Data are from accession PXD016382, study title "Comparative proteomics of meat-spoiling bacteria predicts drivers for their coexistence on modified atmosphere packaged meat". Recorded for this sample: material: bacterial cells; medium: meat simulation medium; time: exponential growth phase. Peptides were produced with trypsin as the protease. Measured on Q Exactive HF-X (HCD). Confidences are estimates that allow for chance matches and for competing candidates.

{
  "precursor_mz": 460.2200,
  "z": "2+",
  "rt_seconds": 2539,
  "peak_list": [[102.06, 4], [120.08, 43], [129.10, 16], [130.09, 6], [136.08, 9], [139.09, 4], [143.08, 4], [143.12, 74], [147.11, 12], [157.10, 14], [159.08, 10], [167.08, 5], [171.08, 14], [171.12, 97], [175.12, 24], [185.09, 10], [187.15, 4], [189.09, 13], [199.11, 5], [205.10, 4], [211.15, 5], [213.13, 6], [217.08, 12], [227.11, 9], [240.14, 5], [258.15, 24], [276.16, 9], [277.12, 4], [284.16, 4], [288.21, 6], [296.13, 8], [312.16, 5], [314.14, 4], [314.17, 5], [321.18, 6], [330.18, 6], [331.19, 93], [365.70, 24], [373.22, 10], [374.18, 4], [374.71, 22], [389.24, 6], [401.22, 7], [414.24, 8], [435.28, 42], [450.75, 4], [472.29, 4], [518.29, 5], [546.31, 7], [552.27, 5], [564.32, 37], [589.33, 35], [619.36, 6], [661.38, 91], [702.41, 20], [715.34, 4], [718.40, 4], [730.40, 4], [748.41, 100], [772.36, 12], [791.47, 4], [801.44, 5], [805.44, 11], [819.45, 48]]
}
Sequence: FGYFEEK, 0.90
PTMs: none
Molecular formula: C45H58N8O13
Precursor mass error: +14.2 ppm
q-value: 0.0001
Measured neutral mass: 918.425 Da
Ion assignments: immonium F = 120.08; y2-H2O = 258.15; y1-H2O = 129.10; y6 = 772.36; y1 = 147.11; immonium Y = 136.08; y2 = 276.16; y1-NH3 = 130.09; y4 = 552.27; immonium E = 102.06; b2 = 205.10; y5 = 715.34
Another precursor seems to contribute: LGEFVPTR (2+), giving b2 = 171.12; y1 = 175.12; y3 = 373.22; y4 = 472.29; y5 = 619.36; y6 = 748.41; y7 = 805.44